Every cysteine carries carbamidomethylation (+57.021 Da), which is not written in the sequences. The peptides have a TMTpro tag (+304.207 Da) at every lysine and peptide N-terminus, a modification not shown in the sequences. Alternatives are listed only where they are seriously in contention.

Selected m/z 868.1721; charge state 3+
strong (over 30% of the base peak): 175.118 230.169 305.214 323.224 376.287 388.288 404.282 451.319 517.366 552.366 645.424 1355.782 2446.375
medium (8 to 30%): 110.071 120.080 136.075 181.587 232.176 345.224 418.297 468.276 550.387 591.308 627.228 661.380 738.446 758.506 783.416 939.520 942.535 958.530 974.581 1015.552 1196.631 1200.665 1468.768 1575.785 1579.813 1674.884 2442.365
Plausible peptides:
1. VIQLTDKEQSNWTK | 99%
Modifications: only the fixed ones; Chemical formula: C98[13C]21H195N23[15N]6O34; Calculated mass: 2601.4948 Da; Bonds covered: 10 of 13; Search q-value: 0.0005; Protein match: 5'-3' exoribonuclease 1 (Xrn1, P97789); Position in protein: 759-772; Protein's organism: Mus musculus; Precursor neutral mass: 2601.494 Da; Order taken from the database: T5-D6, E8-Q9, S10-N11
Annotation: 305.214 is cleaved tag, 376.287 is a1, 404.282 is b1, 451.319 is y1, 517.366 is b2, 552.366 is y2, 645.424 is b3, 738.446 is y3, 758.506 is b4, 939.520 is y5, 974.581 is b6, 1196.631 is y7

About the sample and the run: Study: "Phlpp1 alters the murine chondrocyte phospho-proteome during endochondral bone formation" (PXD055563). The sample is from Mus musculus. Recorded for this sample: material: chondrocytes; extract: total protein (unenriched); fraction: 03. Cleaved with trypsin. Instrument for these spectra: Orbitrap Fusion Lumos.